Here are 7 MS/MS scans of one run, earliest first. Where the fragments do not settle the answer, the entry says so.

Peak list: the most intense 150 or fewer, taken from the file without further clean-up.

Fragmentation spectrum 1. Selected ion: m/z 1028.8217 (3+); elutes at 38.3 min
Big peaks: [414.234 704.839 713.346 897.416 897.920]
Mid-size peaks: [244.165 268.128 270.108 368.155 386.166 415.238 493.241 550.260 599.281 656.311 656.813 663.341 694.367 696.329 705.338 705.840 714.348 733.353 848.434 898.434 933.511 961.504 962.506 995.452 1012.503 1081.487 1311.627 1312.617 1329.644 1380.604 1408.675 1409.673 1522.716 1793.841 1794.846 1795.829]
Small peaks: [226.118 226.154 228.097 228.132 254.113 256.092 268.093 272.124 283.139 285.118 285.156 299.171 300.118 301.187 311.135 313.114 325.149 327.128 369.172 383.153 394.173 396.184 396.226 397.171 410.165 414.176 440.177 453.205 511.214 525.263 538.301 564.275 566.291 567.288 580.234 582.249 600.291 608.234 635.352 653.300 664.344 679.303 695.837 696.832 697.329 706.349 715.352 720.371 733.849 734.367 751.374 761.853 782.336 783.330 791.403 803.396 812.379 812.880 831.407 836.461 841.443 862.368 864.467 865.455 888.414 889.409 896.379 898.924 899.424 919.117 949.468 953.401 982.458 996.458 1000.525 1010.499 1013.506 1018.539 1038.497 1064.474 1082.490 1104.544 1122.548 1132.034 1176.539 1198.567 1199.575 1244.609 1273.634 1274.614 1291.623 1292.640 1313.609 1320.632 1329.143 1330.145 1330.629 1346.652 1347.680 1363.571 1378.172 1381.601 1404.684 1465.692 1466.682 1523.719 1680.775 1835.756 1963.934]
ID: GDTGPP[Oxidation]GPQGLQGLP[Oxidation]GTGGPP[Oxidation]GENGKP[Oxidation]GEP[Oxidation]GPK (confidence 0.75)
Peak annotations: int. PQ (226.118); y2-18 (226.154); y2 (244.165); int. P[Oxidation]GT-18 (254.113); b3-18 (256.092); int. GPP[Oxidation] (268.128); int. P[Oxidation]GT (272.124); int. GPQ (283.139); int. QGL (299.171); int. P[Oxidation]GE (300.118); y3 (301.187); b4-18 (313.114); int. GPP[Oxidation]G (325.149); int. P[Oxidation]GTGG (386.166); y4-18 (396.226); int. PP[Oxidation]GE (397.171); b5-18 (410.165); y4 (414.234); y4 isotope (415.238); int. P[Oxidation]GPQG (453.205); int. PP[Oxidation]GPQ (493.241); int. PP[Oxidation]GEN (511.214); y5-18 (525.263); int. PP[Oxidation]GPQG (550.260); int. P[Oxidation]GPQGL (566.291); b7-18 (580.234); int. P[Oxidation]GENGK (599.281); y6 (600.291); y13^2 (656.311); y13^2 isotope (656.813); y14-18^2 (695.837); y7-17 (696.329); y7-17 isotope (697.329); y14^2 (704.839); y14^2 isotope (705.338); y14^2 2nd isotope (705.840); y7 (713.346); y7 isotope (714.348); y7 2nd isotope (715.352); y15^2 (733.353); y15^2 isotope (733.849); y16^2 (761.853); y17^2 (812.379); y17^2 isotope (812.880); y8 (841.443); b10-18 (862.368); y19-18^2 (888.414); y19^2 (897.416); y19^2 isotope (897.920); y21^2 (982.458); y10 (1012.503); y10 isotope (1013.506); y24-18^2 (1122.548); y12 (1198.567); y12 isotope (1199.575); b14-18 (1273.634); b14-17 (1274.614); b14 (1291.623); y13 (1311.627); y28-17^2 (1320.632); y28^2 (1329.143); y28^2 isotope (1329.644); y28^2 2nd isotope (1330.145); b15 (1404.684); y14 (1408.675); y14 isotope (1409.673); y15 (1465.692); y16 (1522.716); y16 isotope (1523.719); y18 (1680.775); y19 (1793.841); y19 isotope (1794.846); y21 (1963.934)

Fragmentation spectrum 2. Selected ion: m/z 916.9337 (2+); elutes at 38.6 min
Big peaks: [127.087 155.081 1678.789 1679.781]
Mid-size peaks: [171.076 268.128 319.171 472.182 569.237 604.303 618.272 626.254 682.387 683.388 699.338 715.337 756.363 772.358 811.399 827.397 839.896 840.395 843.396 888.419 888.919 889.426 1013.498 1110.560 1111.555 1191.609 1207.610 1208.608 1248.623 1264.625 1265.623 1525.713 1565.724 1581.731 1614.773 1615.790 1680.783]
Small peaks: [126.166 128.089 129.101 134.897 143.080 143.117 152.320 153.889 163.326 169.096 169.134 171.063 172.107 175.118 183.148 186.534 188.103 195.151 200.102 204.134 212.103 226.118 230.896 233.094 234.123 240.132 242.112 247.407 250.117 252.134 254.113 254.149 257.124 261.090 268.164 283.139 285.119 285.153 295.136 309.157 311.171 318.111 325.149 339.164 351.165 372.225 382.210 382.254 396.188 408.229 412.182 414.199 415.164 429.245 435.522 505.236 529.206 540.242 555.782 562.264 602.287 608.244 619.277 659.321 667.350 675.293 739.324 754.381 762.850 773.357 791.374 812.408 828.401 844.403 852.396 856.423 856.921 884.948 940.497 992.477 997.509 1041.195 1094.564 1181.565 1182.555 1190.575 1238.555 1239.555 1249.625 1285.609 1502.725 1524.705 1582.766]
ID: GPPGP[Oxidation]M[Oxidation]GPP[Oxidation]GLAGPPGESGR (confidence 0.35) / GPPGP[Oxidation]M[Oxidation]GPP[Oxidation]GIAGPPGESGR (confidence 0.35)
Peak annotations for the leading candidate: a2 (127.087); a2 isotope (128.089); int. GP[Oxidation]-28 (143.080); b2 (155.081); int. GP[Oxidation] (171.076); y1 (175.118); int. AGP (226.118); int. P[Oxidation]M[Oxidation]-28 (233.094); b3-18 (234.123); b3 (252.134); int. P[Oxidation]M[Oxidation] (261.090); int. PGP[Oxidation] (268.128); b4 (309.157); int. GP[Oxidation]M[Oxidation] (318.111); y3 (319.171); int. GPP[Oxidation]G (325.149); int. PGP[Oxidation]M[Oxidation] (415.164); int. PGP[Oxidation]M[Oxidation]G (472.182); y5 (505.236); y12^2 (555.782); b7-64 (562.264); b6 (569.237); y6 (602.287); y13^2 (604.303); b7-18 (608.244); b7 (626.254); y7 (699.338); y8-17 (739.324); y8 (756.363); y16^2 (762.850); b9-64 (772.358); b9-64 isotope (773.357); y17^2 (791.374); y9 (827.397); y9 isotope (828.401); y18^2 (839.896); y18^2 isotope (840.395); y19-64^2 (856.423); y19-64^2 isotope (856.921); y19^2 (888.419); y19^2 isotope (888.919); y19^2 2nd isotope (889.426); y10 (940.497); y11 (997.509); b12-64 (1013.498); y12 (1110.560); y12 isotope (1111.555); y13-17 (1190.575); y13 (1207.610); y13 isotope (1208.608); y14 (1264.625); y14 isotope (1265.623); y16 (1524.705); y16 isotope (1525.713); y17 (1581.731); y18 (1678.789); y18 isotope (1679.781); y18 2nd isotope (1680.783)

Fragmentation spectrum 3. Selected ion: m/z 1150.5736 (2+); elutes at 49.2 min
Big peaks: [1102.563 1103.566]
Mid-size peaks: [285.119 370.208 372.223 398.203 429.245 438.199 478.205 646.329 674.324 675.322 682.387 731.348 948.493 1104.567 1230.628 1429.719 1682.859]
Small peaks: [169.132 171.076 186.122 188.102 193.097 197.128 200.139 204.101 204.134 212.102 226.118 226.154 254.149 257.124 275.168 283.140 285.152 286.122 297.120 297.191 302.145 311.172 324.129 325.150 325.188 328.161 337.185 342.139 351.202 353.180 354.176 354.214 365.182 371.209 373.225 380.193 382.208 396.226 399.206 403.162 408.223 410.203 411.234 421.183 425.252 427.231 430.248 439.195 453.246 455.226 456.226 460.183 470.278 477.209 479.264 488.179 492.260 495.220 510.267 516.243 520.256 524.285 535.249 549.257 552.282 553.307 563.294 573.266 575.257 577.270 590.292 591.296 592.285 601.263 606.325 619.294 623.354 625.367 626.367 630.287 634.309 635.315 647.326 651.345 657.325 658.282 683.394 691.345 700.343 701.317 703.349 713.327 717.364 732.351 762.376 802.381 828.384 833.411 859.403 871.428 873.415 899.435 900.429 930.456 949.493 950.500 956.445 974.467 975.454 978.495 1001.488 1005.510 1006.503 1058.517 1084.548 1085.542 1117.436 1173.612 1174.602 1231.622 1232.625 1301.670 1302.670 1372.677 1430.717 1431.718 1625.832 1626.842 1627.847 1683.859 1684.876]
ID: no confident match

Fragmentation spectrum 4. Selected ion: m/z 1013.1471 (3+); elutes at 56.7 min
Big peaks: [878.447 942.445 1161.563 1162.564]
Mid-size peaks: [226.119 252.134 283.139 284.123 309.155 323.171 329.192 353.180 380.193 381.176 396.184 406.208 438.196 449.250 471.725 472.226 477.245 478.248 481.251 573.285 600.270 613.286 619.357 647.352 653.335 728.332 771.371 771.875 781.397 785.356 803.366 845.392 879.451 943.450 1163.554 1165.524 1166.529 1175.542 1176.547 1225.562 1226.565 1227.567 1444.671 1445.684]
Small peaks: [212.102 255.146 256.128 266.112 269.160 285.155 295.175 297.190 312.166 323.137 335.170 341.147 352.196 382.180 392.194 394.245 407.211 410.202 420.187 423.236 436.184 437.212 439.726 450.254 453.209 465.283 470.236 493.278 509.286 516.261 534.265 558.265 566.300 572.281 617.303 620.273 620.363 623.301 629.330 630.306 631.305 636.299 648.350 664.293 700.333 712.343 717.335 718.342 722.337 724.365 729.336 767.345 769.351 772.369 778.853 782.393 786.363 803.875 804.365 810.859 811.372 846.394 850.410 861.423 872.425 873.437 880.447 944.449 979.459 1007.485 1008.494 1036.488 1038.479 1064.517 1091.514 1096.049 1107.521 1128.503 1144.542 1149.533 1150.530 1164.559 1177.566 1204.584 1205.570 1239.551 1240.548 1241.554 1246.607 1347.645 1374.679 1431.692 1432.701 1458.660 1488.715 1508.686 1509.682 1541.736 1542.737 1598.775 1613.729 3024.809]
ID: GIPGPPGSPGPQGFQGPPGEPGEPGSSGPMGPR via the M+1 peak (confidence 0.90)
Backbone bonds with an ion: 9 of 32
Peak annotations: y2-17 (255.146); y3-17 (312.166); y3 (329.192); y10^2 (471.725); y10^2 isotope (472.226); y13^2 (613.286); y17^2 (803.366); y17^2 isotope (803.875); y9 (845.392); y9 isotope (846.394); y10 (942.445); y10 isotope (943.450); y10 2nd isotope (944.449); y12 (1128.503); y13 (1225.562); y13 isotope (1226.565); y13 2nd isotope (1227.567); b14 (1246.607); b15 (1374.679); b16 (1431.692); b16 isotope (1432.701); y16 (1508.686); y16 isotope (1509.682)

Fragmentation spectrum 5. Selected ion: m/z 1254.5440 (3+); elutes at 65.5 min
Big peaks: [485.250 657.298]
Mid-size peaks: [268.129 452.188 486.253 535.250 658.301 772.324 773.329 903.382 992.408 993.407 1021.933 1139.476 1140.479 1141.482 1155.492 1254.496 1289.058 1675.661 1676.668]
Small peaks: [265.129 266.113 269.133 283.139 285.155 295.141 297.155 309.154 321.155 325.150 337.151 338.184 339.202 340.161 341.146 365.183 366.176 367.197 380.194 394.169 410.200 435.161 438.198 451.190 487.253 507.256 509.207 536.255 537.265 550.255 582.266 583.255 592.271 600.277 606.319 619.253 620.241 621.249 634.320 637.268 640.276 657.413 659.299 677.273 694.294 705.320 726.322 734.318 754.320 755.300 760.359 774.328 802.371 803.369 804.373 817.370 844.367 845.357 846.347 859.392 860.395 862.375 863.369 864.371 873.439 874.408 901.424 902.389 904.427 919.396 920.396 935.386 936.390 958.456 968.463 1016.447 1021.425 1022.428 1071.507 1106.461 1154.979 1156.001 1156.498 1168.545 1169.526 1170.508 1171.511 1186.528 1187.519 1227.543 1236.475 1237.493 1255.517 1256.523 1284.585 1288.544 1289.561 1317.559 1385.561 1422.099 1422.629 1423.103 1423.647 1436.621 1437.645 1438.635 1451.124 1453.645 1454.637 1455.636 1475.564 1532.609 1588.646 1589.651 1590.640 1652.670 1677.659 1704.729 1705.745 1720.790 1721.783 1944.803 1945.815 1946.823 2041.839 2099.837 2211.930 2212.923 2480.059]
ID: GP[Oxidation]QGH[Oxidation]QGPAGPP[Oxidation]GP[Oxidation]PGPP[Oxidation]GPP[Oxidation]GVSGGGYDFGYDGDFYR (confidence 0.35)
Peak annotations: int. GPP[Oxidation] (268.129); int. GPP[Oxidation] isotope (269.133); int. QGP (283.139); y2-17 (321.155); int. GPP[Oxidation]G (325.150); y2 (338.184); int. P[Oxidation]PGP (365.183); int. PP[Oxidation]GV (367.197); int. P[Oxidation]GP[Oxidation]PG (438.198); b10-18^2 (451.190); int. P[Oxidation]QGH[Oxidation] (452.188); y3 (485.250); y3 isotope (486.253); y3 2nd isotope (487.253); b5 (509.207); int. PP[Oxidation]GP[Oxidation]PG (535.250); int. PP[Oxidation]GP[Oxidation]PG isotope (536.255); int. P[Oxidation]GPP[Oxidation]GV (537.265); y4-18 (582.266); y4-17 (583.255); y4 (600.277); b6-18 (619.253); b6-17 (620.241); b6-17 isotope (621.249); b6 (637.268); y5-17 (640.276); y5 (657.298); y5 isotope (658.301); y5 2nd isotope (659.299); b7-17 (677.273); b7 (694.294); y6-18 (754.320); y6-17 (755.300); y6 (772.324); y6 isotope (773.329); y6 2nd isotope (774.328); b9-18 (844.367); b9-17 (845.357); b9 (862.375); b10-17 (902.389); b10 (919.396); b10 isotope (920.396); y7 (935.386); y7 isotope (936.390); y8 (992.408); y8 isotope (993.407); b11 (1016.447); y19^2 (1021.425); y19^2 isotope (1021.933); y19^2 2nd isotope (1022.428); y21^2 (1106.461); y9 (1139.476); y9 isotope (1140.479); y9 2nd isotope (1141.482); y22^2 (1154.979); b13 (1186.528); y10-18 (1236.475); y25^2 (1288.544); y28^2 (1422.099); b16-17 (1436.621); b16 (1453.645); y14 (1588.646); y14 isotope (1589.651); y15 (1675.661); y15 isotope (1676.668); y15 2nd isotope (1677.659); b19 (1720.790); b19 isotope (1721.783); y18 (1944.803); y18 isotope (1945.815); y18 2nd isotope (1946.823); y19 (2041.839); y21 (2211.930); y21 isotope (2212.923)

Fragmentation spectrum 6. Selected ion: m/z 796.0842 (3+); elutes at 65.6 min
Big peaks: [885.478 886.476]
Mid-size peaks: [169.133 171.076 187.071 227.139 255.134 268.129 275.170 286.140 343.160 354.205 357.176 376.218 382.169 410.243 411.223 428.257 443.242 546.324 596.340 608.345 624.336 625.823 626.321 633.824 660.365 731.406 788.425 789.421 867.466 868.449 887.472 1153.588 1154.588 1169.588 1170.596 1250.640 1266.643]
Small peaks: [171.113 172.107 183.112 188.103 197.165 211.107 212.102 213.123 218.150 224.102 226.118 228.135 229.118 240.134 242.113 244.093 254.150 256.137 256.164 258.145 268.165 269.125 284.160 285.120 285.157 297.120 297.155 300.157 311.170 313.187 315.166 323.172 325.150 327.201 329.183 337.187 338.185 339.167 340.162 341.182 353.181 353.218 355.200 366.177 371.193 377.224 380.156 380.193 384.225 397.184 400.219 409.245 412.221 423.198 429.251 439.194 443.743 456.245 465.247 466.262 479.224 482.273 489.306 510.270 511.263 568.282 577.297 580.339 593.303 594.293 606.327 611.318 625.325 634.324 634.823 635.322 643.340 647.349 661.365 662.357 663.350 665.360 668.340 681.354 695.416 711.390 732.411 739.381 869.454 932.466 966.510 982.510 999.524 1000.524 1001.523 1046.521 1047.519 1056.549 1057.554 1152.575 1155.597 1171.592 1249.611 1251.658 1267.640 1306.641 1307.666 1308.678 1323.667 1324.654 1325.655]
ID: GEVGLP[Oxidation]GLSGPVGPPGNPGANGLTGAK (confidence 0.50) / GEVGLPGLSGPVGPP[Oxidation]GNPGANGLTGAK (confidence 0.20)
Peak annotations for the leading candidate: int. P[Oxidation]G (171.076); int. GL (171.113); b2 (187.071); int. EV-18 (211.107); int. NP (212.102); y2 (218.150); int. SGP-18 (224.102); int. PGA (226.118); int. LP[Oxidation] (227.139); int. EV (229.118); int. SGP (242.113); int. GPV (254.150); a3 (258.145); b3-18 (268.129); int. PGN (269.125); y3 (275.170); int. GLP[Oxidation] (284.160); int. NGL (285.157); b3 (286.140); int. GPVG (311.170); a4 (315.166); b4-18 (325.150); int. GLTG (329.183); int. NPGA (340.162); int. GLP[Oxidation]G (341.182); b4 (343.160); int. LSGP (355.200); int. PPGN (366.177); int. P[Oxidation]GLS (371.193); y4 (376.218); y4 isotope (377.224); int. PGANG (397.184); int. PGNPG (423.198); y10^2 (443.242); y10^2 isotope (443.743); b5 (456.245); y5 (489.306); int. PGANGL (510.270); y6 (546.324); y13^2 (577.297); y14^2 (625.823); y14^2 isotope (626.321); y7-17 (643.340); y7 (660.365); y7 isotope (661.365); y8 (731.406); y8 isotope (732.411); y9 (788.425); y10-18 (867.466); y10-17 (868.449); y10-17 isotope (869.454); y10 (885.478); y10 isotope (886.476); y10 2nd isotope (887.472); y11 (999.524); y11 isotope (1000.524); y11 2nd isotope (1001.523); y12 (1056.549); y12 isotope (1057.554); y13 (1153.588); y13 isotope (1154.588); y13 2nd isotope (1155.597); y14 (1250.640); y15 (1307.666); y15 isotope (1308.678)

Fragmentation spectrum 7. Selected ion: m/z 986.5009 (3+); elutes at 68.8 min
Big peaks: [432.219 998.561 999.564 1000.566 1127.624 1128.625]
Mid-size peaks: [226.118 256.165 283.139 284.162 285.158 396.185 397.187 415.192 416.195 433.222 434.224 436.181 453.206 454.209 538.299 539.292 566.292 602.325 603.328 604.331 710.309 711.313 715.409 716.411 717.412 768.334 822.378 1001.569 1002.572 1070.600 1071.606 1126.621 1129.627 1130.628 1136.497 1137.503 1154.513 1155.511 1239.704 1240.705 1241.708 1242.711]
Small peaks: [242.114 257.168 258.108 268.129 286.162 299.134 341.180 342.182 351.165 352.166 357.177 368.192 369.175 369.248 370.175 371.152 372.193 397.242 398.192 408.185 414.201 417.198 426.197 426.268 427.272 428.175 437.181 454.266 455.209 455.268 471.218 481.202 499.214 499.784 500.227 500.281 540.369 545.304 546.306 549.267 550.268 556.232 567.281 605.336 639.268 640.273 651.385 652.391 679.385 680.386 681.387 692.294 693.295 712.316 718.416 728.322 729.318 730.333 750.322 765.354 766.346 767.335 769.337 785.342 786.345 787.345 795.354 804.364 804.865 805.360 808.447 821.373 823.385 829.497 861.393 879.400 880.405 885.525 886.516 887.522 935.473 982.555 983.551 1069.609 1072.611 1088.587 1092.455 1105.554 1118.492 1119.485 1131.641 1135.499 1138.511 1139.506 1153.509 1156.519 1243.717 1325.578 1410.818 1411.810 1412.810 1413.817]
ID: GPSGEAGTAGPP[Oxidation]GTP[Oxidation]GPQGLLGAP[Oxidation]GILGLP[Oxidation]GSR (confidence 0.65)
Peak annotations: int. AGP (226.118); b3 (242.114); int. GEA (258.108); int. GPP[Oxidation] (268.129); int. GPQ (283.139); int. P[Oxidation]GI (284.162); b4 (299.134); int. GLP[Oxidation]G (341.180); int. PP[Oxidation]GT (369.175); int. PP[Oxidation]GT isotope (370.175); int. P[Oxidation]GPQ (396.185); int. P[Oxidation]GIL (397.242); y4-17 (415.192); y4-17 isotope (416.195); y4-17 2nd isotope (417.198); b5 (428.175); y4 (432.219); y4 isotope (433.222); y4 2nd isotope (434.224); int. P[Oxidation]GPQG (453.206); int. P[Oxidation]GILG (454.266); a6 (471.218); b6-18 (481.202); b6 (499.214); y10^2 (499.784); y5 (545.304); b7 (556.232); int. P[Oxidation]GPQGL (566.292); y6 (602.325); y6 isotope (603.328); y6 2nd isotope (604.331); y6 3rd isotope (605.336); b8-18 (639.268); b9-18 (710.309); y7 (715.409); b9 (728.322); b10-18 (767.335); b10 (785.342); y10 (998.561); y12 (1126.621); b14-18 (1135.499); b14 (1153.509); y13 (1239.704)

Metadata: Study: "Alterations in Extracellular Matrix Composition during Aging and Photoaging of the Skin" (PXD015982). Proteolysis was carried out with trypsin. Data were collected with HCD fragmentation on LTQ Orbitrap Velos.